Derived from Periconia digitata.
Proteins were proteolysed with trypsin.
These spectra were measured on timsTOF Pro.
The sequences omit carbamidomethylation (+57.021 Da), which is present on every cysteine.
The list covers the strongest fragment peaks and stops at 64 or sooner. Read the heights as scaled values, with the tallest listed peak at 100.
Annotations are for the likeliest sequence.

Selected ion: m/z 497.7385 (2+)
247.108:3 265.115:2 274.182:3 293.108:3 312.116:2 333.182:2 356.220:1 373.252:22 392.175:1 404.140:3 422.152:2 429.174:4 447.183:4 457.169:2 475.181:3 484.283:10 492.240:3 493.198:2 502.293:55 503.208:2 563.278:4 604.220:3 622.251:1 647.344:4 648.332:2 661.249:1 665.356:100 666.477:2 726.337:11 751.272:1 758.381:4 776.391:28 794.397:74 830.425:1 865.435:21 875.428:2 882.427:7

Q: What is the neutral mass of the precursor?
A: Take the m/z, subtract 1.00728, multiply what remains by 2, and you get 993.462 Da.

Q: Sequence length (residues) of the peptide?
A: Its length is 8 residues.

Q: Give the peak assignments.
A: 665.356 -> y5 | 794.397 -> y6 | 502.293 -> y4 | 776.391 -> y6-H2O | 373.252 -> y3 | 865.435 -> y7 | 484.283 -> y4-H2O | 647.344 -> y5-H2O | 604.220 -> b5-H2O | 274.182 -> y2 | 293.108 -> internal-EY | 475.181 -> b4-H2O | 404.140 -> internal-EYE-H2O | 312.116 -> b3-H2O | 265.115 -> internal-EY-CO | 422.152 -> internal-EYE | 648.332 -> y5-NH3 | 333.182 -> y5 2+ | 392.175 -> internal-YEV

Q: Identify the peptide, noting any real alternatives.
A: EAEYEVVR
ID confidence: 99%

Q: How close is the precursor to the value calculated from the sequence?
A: We calculate m/z 497.7456, so the error is -14.3 ppm.

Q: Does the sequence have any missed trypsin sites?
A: No, none.

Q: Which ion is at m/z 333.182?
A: m/z 333.182: y5 2+, the last 5 residues (YEVVR), charge 2+.

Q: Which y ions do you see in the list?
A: y2, y3, y4, y5, y6 and y7.